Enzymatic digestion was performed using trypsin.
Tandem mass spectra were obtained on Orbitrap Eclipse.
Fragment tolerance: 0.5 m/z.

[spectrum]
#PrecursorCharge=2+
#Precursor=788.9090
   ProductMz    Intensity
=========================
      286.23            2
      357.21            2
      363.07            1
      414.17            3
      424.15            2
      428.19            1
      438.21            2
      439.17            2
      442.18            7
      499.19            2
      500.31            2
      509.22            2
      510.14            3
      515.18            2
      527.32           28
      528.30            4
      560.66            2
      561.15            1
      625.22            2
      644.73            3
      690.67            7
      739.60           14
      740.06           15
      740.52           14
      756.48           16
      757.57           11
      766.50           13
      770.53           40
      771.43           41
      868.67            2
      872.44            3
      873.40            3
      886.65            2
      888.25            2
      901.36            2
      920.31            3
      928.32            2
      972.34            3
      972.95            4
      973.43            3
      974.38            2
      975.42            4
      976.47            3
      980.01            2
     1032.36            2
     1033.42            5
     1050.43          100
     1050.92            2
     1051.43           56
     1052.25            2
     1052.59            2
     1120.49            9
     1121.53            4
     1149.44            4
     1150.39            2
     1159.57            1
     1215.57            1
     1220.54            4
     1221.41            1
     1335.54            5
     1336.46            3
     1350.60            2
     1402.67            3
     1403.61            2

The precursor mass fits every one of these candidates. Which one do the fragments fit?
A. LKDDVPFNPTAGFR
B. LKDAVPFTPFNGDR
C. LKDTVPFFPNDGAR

Answer: B (LKDAVPFTPFNGDR). Number of matched b and y ions: 4 for A, 11 for B and 6 for C.

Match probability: 0.99
Ion assignments: [(357.21, "b3+"), (428.19, "b4+"), (499.19, "a5+"), (509.22, "b5-H2O+"), (510.14, "b5-NH3+"), (527.32, "b5+"), (528.30, "b5+ isotope"), (771.43, "b7+"), (872.44, "b8+"), (1032.36, "y9-H2O+"), (1033.42, "y9-NH3+"), (1050.43, "y9+"), (1149.44, "y10+"), (1150.39, "y10+ isotope"), (1220.54, "y11+"), (1221.41, "y11+ isotope"), (1335.54, "y12+"), (1336.46, "y12+ isotope"), (1402.67, "b13+"), (1403.61, "b13+ isotope")]